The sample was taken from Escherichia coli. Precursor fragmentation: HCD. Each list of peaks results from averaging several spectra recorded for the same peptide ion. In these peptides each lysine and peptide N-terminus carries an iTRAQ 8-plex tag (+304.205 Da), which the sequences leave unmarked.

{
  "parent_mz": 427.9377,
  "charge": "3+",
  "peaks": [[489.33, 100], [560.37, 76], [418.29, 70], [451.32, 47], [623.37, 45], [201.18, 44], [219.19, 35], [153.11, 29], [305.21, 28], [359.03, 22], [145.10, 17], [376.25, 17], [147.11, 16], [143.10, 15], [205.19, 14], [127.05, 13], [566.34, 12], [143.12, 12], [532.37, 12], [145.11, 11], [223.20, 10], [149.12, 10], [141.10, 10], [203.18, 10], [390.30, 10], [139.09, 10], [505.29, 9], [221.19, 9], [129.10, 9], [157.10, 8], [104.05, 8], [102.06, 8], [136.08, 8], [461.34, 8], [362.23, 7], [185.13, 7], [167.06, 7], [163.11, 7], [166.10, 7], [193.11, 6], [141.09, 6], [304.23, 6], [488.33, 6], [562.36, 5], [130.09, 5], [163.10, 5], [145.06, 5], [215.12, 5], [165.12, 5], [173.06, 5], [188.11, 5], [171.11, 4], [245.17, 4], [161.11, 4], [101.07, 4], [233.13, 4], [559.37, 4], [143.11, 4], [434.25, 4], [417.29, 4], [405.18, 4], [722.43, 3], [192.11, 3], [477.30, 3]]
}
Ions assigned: 451.32 (y1), 566.34 (y2), 623.37 (y3), 722.43 (y4), 418.29 (b1), 489.33 (b2), 560.37 (b3), 390.30 (a1), 461.34 (a2), 532.37 (a3), 129.10 (int VG-CO), 143.12 (int AV-CO), 145.06 (int GD-CO), 157.10 (int VG), 171.11 (int AV), 173.06 (int GD), 305.21 (cleaved tag)
Candidates, best first:
1. LAAVGDK 99%
Modifications: only the fixed ones | Elemental formula: C43[13C]14H100N14[15N]2O16 | Matched intensity: 50% | Taxon: Escherichia coli